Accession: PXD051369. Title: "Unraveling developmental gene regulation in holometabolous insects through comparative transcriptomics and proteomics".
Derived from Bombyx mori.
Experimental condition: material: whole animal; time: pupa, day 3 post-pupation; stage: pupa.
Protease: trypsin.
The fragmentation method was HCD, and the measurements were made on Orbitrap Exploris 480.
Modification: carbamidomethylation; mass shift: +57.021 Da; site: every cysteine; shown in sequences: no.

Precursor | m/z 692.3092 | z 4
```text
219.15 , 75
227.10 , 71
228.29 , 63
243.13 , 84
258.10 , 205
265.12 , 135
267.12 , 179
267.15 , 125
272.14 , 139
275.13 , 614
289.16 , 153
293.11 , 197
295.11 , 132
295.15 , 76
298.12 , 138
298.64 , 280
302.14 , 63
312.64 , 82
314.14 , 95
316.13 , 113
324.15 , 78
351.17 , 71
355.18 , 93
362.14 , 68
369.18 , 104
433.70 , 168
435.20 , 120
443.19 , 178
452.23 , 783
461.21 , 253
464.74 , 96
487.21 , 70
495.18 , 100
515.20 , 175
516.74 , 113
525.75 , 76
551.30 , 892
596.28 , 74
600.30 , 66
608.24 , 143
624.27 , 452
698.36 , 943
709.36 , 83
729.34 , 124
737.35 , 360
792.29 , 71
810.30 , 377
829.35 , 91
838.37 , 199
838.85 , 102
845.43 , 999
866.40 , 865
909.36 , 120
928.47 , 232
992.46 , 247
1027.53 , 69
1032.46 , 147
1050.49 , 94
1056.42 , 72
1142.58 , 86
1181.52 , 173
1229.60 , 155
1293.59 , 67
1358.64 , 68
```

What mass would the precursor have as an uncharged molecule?
2765.208 Da, found by subtracting 1.00728 from the m/z and multiplying the difference by 4.

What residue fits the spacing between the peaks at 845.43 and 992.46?
A residue mass of 147.04, that of methionine (M) with oxidation, matches the observed gap of 147.03.

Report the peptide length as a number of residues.
Residue count: 21.

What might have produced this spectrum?
HHWYLEPSMYESDVM[Oxidation]FFVYNR
Assignment confidence: 0.99
Lower-ranked matches: none

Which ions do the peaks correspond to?
int. EP 227.10, int. LE 243.13, int. YE-28 265.12, int. MY-28 267.12, int. FF-28 267.15, y2-17 272.14, b2 275.13, y2 289.16, int. YE 293.11, int. MY 295.11, int. FF 295.15, int. PSM-18 298.12, int. SDV 302.14, b4^2+ 312.64, int. EPS 314.14, int. PSM 316.13, int. HW 324.15, int. DVM[Oxidation] 362.14, b5^2+ 369.18, b6^2+ 433.70, y3-17 435.20, b3-18 443.19, y3 452.23, b3 461.21, int. HWY 487.21, int. YESD 495.18, b8-18^2+ 516.74, b8^2+ 525.75, y4 551.30, a4 596.28, int. HWYL 600.30, int. PSMYE 608.24, b4 624.27, y5 698.36, a5 709.36, b5 737.35, y6 845.43, b6 866.40, y7-64 928.47, y7 992.46, y8-64 1027.53, b8-18 1032.46, b8 1050.49, b9 1181.52, y10-64 1229.60, y10 1293.59, y11-64 1358.64

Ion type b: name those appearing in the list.
b2, b3, b4, b5, b6, b8 and b9.

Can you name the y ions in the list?
y2, y3, y4, y5, y6, y7 and y10.